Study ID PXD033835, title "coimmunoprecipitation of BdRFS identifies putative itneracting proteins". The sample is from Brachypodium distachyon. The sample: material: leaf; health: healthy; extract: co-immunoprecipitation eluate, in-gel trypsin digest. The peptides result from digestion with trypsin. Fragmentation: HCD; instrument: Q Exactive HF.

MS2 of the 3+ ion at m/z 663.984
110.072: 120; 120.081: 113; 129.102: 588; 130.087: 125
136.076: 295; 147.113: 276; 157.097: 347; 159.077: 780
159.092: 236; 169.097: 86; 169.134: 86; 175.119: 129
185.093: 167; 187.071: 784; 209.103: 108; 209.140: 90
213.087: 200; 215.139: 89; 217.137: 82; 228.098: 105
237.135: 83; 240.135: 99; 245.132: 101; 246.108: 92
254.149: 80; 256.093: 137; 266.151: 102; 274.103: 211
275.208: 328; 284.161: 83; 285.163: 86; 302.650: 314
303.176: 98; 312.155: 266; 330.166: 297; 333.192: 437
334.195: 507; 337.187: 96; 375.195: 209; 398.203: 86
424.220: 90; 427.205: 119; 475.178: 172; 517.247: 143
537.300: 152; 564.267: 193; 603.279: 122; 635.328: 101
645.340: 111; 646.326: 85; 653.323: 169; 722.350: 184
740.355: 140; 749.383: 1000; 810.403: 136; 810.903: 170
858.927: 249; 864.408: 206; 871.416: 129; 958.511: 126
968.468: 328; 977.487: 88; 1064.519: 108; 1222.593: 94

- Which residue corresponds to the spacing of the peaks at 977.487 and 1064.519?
  Spacing 87.032 -> serine (S), residue mass 87.032.

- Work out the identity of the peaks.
    147.113 y1 +K
  275.208 y2 +K
  537.300 y4 +FD
  749.383 y6 +PD
  375.195 y6++
  864.408 y7 +D
  977.487 y8 +L
  1064.519 y9 +S
  1222.593 y11 +SA
  810.403 y16++
  858.927 y17++ +P
  187.071 b2 +DA
  274.103 b3 +S
  129.102 y1-H2O
  130.087 y1-NH3
  256.093 b3-H2O
  159.077 a2
  246.108 a3
  157.097 int SP-CO
  169.097 int PA
  185.093 int SP
  213.087 int DP
  240.135 int PAA
  266.151 int PPA
  337.187 int PPAA
  398.203 int PAASA
  424.220 int PPAAS
  603.279 int PDFDK
  120.081 Imm-F
  810.903 y16++ isotope

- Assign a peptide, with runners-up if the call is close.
  DASPPAASASASLDPDFDKK
Certainty: 0.99

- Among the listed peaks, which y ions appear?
  y1, y2, y4, y6, y7, y8, y9, y11, y16 and y17.

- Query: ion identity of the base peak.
  Peak m/z 749.383 -> y6: the last 6 residues (PDFDKK), charge 1+.

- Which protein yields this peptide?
  4-hydroxy-3-methylbut-2-enyl diphosphate reductase (LOC100825558, I1GNN3), residues 40 to 59.

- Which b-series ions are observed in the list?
  b2 and b3.